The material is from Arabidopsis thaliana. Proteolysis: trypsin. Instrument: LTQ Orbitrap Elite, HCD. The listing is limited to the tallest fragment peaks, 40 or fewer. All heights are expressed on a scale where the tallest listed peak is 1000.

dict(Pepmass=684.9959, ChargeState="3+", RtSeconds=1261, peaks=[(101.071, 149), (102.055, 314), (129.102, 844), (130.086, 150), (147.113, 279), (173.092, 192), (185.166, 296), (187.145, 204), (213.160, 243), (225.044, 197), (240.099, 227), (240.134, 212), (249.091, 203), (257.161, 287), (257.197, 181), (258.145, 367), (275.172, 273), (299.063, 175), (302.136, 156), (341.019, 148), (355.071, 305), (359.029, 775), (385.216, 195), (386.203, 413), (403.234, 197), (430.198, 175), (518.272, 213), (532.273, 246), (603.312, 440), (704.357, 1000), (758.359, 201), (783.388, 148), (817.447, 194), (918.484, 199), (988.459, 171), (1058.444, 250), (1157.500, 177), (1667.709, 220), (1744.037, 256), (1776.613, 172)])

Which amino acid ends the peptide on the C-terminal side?
Lysine, symbol K.

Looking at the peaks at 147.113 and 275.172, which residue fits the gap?
The interval measures 128.059 and matches glutamine (Q), residue mass 128.059.

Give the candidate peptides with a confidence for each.
KKEENEETM(ox)TLTAEQQK
Probability: 99%

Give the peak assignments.
147.11 [y1 +K], 275.17 [y2 +Q], 403.23 [y3 +Q], 532.27 [y4 +E], 603.31 [y5 +A], 704.36 [y6 +T], 817.45 [y7 +L], 918.48 [y8 +T], 257.20 [b2 +KK], 129.10 [b2^2], 258.15 [b4^2 +EE], 988.46 [b8], 130.09 [y1-NH3], 257.16 [y2-H2O], 386.20 [y3-NH3], 173.09 [internal TA], 249.09 [internal TM(ox)], 302.14 [internal TAE], 101.07 [imm(Q)], 102.06 [imm(E)]

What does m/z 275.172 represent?
The signal at m/z 275.172 is annotated y2: the last 2 residues (QK), charge 1+.

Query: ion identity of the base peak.
The identity of the m/z 704.357 peak is y6: the last 6 residues (TAEQQK), charge 1+.

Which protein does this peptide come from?
(thale cress) hypothetical protein (AT9943_LOCUS12349, A0A7G2ETK8), residues 148 to 164 (shared; other genes: 4).